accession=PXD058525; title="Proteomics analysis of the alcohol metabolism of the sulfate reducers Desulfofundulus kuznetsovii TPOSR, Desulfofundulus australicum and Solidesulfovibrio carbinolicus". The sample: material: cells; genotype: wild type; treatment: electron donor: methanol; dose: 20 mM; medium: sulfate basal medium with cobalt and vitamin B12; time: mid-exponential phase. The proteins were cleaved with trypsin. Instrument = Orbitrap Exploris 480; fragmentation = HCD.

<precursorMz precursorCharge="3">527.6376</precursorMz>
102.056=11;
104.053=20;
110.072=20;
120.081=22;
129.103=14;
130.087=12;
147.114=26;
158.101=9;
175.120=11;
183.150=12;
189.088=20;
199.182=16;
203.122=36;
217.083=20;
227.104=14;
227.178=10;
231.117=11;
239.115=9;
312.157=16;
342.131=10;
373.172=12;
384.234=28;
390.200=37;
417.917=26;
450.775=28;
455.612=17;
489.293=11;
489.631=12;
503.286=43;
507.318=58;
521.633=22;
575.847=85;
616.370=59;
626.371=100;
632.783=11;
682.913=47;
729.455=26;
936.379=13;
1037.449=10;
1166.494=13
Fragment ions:
m/z 175.120: y1+
m/z 450.775: y8++
m/z 507.318: y9++
m/z 575.847: y10++
m/z 626.371: y11++
m/z 417.917: y11+++
m/z 682.913: y12++
m/z 455.612: y12+++
m/z 489.293: y13+++
m/z 217.083: b2+
m/z 312.157: b3-H2O+
m/z 189.088: a2+
m/z 521.633: precursor-H2O+++
m/z 239.115: int(TH)
m/z 110.072: immonium H
m/z 489.631: y13+++ 13C
Proposed sequence: DTLTHLVAATINRR
Certainty: fairly confident
PTMs: none; Elemental formula: C67H117N23O21; Calculated mass: 1579.8794 Da; Matched intensity: 51%; Residues whose order the peaks leave open: V7-R13